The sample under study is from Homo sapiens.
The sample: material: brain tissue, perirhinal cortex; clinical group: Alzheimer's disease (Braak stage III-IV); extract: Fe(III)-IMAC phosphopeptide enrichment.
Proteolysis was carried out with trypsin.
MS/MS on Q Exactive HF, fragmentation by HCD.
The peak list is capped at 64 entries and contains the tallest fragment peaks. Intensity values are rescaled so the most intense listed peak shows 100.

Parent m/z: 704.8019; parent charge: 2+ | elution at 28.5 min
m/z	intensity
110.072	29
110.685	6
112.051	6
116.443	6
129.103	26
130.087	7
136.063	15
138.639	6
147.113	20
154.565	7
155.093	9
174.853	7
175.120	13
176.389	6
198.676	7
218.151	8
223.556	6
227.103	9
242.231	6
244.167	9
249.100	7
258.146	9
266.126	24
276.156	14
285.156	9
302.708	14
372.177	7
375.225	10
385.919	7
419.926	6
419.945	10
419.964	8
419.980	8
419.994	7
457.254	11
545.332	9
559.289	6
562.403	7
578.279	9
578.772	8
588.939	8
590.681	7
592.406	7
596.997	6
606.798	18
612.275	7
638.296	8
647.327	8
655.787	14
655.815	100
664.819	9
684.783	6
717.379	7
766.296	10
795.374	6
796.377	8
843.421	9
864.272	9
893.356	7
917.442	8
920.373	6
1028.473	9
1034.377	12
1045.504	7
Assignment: HQQMS[Phospho]GDVAVEK
Chance of being right: 0.99
Chemical formula: C54H90N17O23PS
Error: +2.7 ppm
Intensity explained: 44%
Cleavages seen: 6 of 11
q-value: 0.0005
Organism: Homo sapiens
Precursor neutral mass: 1407.589 Da
Order not shown by the fragments: H1-Q2, Q3-S5, G6-D7, V8-A9
Assignments:
* 147.113 = y1 +K
* 276.156 = y2 +E
* 375.225 = y3 +V
* 545.332 = y5 +VA
* 717.379 = y7 +GD
* 266.126 = b2 +HQ
* 864.272 = b7
* 1034.377 = b9 +VA
* 129.103 = y1-H2O
* 130.087 = y1-NH3
* 258.146 = y2-H2O
* 917.442 = y9-H3PO4
* 1045.504 = y10-H3PO4
* 249.100 = b2-NH3
* 766.296 = b7-H3PO4
* 655.815 = prec-H3PO4 2+
* 110.072 = imm H